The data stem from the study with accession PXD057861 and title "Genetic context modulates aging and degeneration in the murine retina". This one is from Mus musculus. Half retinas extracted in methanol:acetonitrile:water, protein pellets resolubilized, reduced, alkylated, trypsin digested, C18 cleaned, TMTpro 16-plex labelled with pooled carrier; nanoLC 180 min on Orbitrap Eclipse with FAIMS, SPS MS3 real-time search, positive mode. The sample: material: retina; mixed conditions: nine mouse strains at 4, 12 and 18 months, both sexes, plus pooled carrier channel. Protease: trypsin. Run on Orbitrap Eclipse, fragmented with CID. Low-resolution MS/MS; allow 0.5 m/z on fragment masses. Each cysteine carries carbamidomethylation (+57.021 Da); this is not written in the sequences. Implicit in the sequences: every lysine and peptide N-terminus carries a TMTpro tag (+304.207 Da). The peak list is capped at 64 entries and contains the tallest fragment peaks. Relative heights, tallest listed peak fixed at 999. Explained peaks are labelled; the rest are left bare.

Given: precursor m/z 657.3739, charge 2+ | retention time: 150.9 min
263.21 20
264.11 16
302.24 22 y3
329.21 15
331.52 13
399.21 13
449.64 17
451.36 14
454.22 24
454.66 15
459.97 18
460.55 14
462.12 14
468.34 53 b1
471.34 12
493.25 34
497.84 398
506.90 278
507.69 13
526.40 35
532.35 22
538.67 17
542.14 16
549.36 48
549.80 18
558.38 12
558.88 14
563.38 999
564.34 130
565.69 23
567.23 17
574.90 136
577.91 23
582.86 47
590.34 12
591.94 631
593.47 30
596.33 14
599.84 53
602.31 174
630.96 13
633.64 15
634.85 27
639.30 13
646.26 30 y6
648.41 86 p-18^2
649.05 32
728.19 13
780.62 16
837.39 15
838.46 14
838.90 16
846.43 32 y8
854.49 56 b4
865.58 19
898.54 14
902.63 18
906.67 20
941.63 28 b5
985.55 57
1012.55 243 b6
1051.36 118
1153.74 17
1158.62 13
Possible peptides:
- YSLWSAIGL (75%)
Precursor neutral mass: 1312.733 Da